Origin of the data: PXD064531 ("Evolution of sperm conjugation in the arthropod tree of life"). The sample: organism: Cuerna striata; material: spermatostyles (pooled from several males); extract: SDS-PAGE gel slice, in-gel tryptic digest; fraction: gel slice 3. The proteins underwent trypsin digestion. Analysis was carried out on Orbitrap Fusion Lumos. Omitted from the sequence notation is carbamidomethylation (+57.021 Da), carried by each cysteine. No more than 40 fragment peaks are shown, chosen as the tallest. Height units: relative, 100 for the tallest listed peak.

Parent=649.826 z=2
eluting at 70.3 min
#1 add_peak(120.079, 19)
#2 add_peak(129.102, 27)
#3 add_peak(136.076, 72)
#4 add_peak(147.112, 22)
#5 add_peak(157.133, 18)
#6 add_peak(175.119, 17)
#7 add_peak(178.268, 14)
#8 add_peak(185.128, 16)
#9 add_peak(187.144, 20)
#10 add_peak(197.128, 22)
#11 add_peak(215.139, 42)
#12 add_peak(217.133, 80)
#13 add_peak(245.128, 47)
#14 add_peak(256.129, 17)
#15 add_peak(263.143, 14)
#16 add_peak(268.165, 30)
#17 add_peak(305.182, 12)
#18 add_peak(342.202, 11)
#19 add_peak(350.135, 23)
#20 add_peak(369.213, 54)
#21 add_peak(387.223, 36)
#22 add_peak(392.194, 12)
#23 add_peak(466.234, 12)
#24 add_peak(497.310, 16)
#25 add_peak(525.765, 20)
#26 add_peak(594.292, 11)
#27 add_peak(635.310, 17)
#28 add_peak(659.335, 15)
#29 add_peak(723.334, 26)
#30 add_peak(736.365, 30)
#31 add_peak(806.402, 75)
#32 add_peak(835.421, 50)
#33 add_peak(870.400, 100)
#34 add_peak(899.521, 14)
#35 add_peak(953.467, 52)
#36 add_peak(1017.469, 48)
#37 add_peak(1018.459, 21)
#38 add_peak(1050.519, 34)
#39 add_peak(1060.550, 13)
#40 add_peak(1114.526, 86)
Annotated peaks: y(1) (147.112); y(4) (466.234); y(5) (594.292); y(6) (723.334); y(7) (870.400); y(8) (1017.469); y(9) (1114.526); b(2) (185.128); y(1)-H2O (129.102); y(6)-CH4SO (659.335); y(7)-CH4SO (806.402); y(8)-CH4SO (953.467); y(9)-CH4SO (1050.519); a(2) (157.133); int PFF (392.194); imm. F (120.079)
Peptide matches:
  IAPFFEQM[+15.9949]ATK 99%
PTMs: oxidation on M8 | Molecular formula: C60H91N13O17S | Share of listed intensity explained: 45% | Bonds covered: 7 of 10
Likely also present: ADYIVTGSWSAK, 2+, precursor 649.32. Ions: y(3) (305.182); b(3) (350.135); y(6) (635.310); y(7) (736.365)